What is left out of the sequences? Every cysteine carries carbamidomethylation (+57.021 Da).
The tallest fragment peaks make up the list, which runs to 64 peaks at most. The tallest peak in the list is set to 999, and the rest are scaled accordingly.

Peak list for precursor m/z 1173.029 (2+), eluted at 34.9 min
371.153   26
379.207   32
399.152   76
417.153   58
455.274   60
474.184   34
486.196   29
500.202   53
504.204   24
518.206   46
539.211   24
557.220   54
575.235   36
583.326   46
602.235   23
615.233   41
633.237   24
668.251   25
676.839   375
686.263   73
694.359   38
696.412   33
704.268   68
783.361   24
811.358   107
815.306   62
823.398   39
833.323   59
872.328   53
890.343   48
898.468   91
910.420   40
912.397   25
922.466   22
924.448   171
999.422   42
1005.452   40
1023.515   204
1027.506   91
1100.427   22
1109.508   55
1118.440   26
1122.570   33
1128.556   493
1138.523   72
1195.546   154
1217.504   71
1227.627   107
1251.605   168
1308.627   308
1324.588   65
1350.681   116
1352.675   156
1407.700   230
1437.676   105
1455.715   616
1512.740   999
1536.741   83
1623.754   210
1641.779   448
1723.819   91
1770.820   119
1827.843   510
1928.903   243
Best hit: AESETGEEGPMVTESDIQHIVS
Confidence: 99%
Modified residues: none; Elemental formula: C96H153N25O41S; Calculated mass: 2344.0377 Da; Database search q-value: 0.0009; Protein match: Chaperone protein ClpC1, chloroplastic (CLPC1, Q9FI56); Residues: 560-581; Species: Arabidopsis thaliana; Observed mass: 2344.043 Da; Cleavage: one end was not made by the enzyme
Interpreted peaks: 583.326 -> y5, 696.412 -> y6, 898.468 -> y8, 1027.506 -> y9, 1128.556 -> y10, 1227.627 -> y11, 1455.715 -> y13, 1512.740 -> y14, 1641.779 -> y15, 1770.820 -> y16, 1827.843 -> y17, 1928.903 -> y18, 417.153 -> b4, 518.206 -> b5, 575.235 -> b6, 704.268 -> b7, 833.323 -> b8, 890.343 -> b9, 1118.440 -> b11, 1217.504 -> b12, 1623.754 -> y15-H2O, 399.152 -> b4-H2O, 500.202 -> b5-H2O, 557.220 -> b6-H2O, 686.263 -> b7-H2O, 815.306 -> b8-H2O, 872.328 -> b9-H2O, 1100.427 -> b11-H2O, 379.207 -> internal-IQH

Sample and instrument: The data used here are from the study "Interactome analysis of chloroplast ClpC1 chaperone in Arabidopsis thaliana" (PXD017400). In terms of species, the sample is from Arabidopsis thaliana. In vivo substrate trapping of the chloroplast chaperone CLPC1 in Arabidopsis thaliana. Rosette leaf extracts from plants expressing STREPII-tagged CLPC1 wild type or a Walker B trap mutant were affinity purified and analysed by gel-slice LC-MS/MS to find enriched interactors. Sample conditions: material: rosette leaf, StrepTactin affinity eluate. The peptides result from digestion with trypsin. Acquisition was done on Q Exactive.